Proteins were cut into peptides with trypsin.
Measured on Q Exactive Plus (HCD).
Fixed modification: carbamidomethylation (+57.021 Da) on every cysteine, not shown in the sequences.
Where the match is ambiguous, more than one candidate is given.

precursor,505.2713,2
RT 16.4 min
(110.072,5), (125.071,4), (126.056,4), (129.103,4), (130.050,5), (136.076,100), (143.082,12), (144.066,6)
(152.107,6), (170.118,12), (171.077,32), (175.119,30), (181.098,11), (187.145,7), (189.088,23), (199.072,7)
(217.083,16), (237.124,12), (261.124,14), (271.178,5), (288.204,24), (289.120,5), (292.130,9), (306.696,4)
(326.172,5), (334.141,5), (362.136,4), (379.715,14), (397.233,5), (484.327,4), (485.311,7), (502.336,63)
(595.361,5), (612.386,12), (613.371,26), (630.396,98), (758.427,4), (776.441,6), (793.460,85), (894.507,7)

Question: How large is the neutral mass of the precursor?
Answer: Neutral mass = 2 × (m/z − 1.00728) = 1008.528 Da.

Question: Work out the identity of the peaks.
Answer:
- y1, 175.119
- y2, 288.204
- y3, 502.336
- y4, 630.396
- y5, 793.460
- y5++, 397.233
- y6, 894.507
- b2, 217.083
- y2-NH3, 271.178
- y3-H2O, 484.327
- y3-NH3, 485.311
- y4-H2O, 612.386
- y4-NH3, 613.371
- b2-H2O, 199.072
- b3-H2O, 362.136
- a2, 189.088
- YQ internal, 292.130
- imm Y, 136.076

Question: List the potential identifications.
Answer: DTYQK(+86.04)LR (prob. 0.90)

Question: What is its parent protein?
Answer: CD9 antigen (Cd9, P40240), residues 125 to 131.